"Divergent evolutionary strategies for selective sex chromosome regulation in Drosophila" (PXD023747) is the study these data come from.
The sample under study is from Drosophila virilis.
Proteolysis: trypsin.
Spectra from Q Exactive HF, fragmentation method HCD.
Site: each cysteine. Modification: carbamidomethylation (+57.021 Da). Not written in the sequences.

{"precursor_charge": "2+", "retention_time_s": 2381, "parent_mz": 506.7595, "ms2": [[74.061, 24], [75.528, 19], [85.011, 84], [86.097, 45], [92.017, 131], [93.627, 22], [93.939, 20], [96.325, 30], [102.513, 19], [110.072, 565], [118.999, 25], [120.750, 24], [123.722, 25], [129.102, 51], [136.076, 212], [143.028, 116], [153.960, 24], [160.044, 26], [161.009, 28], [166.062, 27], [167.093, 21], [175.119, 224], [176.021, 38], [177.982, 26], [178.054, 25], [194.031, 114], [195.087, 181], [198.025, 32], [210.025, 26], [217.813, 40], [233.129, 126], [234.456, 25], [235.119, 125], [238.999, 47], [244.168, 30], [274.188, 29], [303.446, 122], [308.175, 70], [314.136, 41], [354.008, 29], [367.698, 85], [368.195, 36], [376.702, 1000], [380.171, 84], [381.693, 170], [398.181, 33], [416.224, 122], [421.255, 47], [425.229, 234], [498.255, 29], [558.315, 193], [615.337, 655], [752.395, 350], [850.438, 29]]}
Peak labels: 175.12: y(1); 274.19: y(2); 421.26: y(3); 558.32: y(4); 615.34: y(5); 308.18: y(5)++; 752.40: y(6); 376.70: y(6)++; 425.23: y(7)++; 398.18: b(3); 380.17: b(3)-H2O; 233.13: a(2); 167.09: int. HG-CO; 195.09: int. HG; 235.12: int. PH; 110.07: immonium H; 136.08: immonium Y
Peptide call: YPHGHFVR
Estimated confidence: confident, 99%
Mods: none
Calculated monoisotopic mass: 1011.5039 Da
Precursor error: +0.6 ppm
Matched intensity: 70%
Backbone bonds with an ion: 7 of 7
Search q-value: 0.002
From protein: Exosome complex exonuclease RRP44 (Dvir\GJ23805, B4LXN5)
Protein's organism: Drosophila virilis
Measured neutral mass: 1011.504 Da